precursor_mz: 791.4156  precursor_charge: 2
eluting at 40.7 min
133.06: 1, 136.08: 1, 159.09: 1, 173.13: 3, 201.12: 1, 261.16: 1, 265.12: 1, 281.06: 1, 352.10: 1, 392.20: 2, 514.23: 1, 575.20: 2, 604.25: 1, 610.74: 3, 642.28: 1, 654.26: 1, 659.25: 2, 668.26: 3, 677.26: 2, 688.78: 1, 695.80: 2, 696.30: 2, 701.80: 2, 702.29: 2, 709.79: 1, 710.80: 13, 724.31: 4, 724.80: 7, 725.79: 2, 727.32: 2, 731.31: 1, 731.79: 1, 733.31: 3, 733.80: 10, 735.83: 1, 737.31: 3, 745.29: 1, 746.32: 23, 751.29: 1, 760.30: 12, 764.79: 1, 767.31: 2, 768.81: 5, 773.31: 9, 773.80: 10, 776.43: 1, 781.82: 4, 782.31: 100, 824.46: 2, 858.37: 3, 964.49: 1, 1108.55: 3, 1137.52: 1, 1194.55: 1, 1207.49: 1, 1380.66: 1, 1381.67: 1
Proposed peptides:
1. LGGGSGESILVSQLQH	possible
Ion assignments: 824.46 y7

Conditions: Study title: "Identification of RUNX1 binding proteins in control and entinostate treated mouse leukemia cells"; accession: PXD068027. The sample analysed here came from Mus musculus. The study asks which proteins bind the transcription factor RUNX1 in mouse leukemia cells and whether the interactions depend on HDAC1. Mouse CM+ (Cbfb-MYH11) leukemia cells were treated with the HDAC inhibitor entinostat or DMSO for 24 h, and nuclear lysates were immunoprecipitated with anti-RUNX1 antibody for label-free proteomics (four control and five treated replicates). Conditions of this sample: strain: CM+ leukemia cells (Cbfb+/56M, Mx1-Cre+), mixed C57BL/6;129S background; material: leukemia cells, nuclear lysate; health: acute myeloid leukemia; treatment: vehicle (DMSO); time: 24 h; extract: anti-RUNX1 immunoprecipitation. Digestion: trypsin. Which instrument and fragmentation? Orbitrap Fusion Lumos and HCD.